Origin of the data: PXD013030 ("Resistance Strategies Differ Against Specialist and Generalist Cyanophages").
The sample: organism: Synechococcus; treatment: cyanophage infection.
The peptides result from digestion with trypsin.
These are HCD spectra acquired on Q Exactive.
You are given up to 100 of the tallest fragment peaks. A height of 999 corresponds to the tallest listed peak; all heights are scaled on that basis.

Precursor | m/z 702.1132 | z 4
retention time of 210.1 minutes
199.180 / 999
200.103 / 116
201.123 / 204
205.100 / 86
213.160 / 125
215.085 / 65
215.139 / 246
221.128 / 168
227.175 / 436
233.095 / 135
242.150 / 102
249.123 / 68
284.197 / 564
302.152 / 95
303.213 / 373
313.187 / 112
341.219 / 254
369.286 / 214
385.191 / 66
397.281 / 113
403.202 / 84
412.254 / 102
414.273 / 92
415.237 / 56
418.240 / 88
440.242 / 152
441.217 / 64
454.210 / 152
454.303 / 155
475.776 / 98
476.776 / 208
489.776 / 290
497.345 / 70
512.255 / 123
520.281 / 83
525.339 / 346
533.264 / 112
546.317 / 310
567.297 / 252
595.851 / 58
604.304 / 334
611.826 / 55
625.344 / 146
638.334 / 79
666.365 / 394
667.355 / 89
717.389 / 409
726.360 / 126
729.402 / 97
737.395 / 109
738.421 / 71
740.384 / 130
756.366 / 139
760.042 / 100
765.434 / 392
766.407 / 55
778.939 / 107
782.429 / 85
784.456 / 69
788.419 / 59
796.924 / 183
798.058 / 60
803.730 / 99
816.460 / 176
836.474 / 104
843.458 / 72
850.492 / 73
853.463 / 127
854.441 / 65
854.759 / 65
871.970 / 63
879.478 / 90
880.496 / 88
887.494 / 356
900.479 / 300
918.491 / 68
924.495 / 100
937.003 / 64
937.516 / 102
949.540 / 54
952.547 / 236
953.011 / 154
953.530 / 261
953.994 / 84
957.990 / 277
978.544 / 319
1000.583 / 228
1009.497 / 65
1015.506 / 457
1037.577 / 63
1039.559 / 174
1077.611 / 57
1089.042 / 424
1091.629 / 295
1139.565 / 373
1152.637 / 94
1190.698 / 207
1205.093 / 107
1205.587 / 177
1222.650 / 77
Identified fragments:
  303.213 y2 +KR
  418.240 y3 +D
  533.264 y4 +D
  604.304 y5 +A
  717.389 y6 +L
  816.460 y7 +V
  887.494 y8 +A
  1000.583 y9 +I
  729.402 y13++
  778.939 y14++ +V
  843.458 y15++ +E
  871.970 y16++ +G
  900.479 y17++ +G
  957.990 y18++ +D
  1015.506 y19++ +D
  1089.042 y20++ +F
  726.360 y20+++
  1139.565 y21++ +T
  760.042 y21+++
  1205.093 y22++ +M
  803.730 y22+++
  227.175 b2 +II
  284.197 b3 +G
  397.281 b4 +I
  199.180 a2
  369.286 a4
  205.100 internal MT-CO
  213.160 internal VI
  215.085 internal MT-H2O
  221.128 internal TF-CO
  233.095 internal MT
  249.123 internal TF
  302.152 internal GIM
  403.202 internal GIMT
  415.237 internal IGIM
  1205.587 y22++ iso1
Peptide call: IIGIMTFDDGGEVDDKVIAVLADDKR
Confidence: fair
Runners-up: IIGIMTFDDGGEVDDKVIAVIADDKR [speculative]
The sequence fits with Ile and with Leu.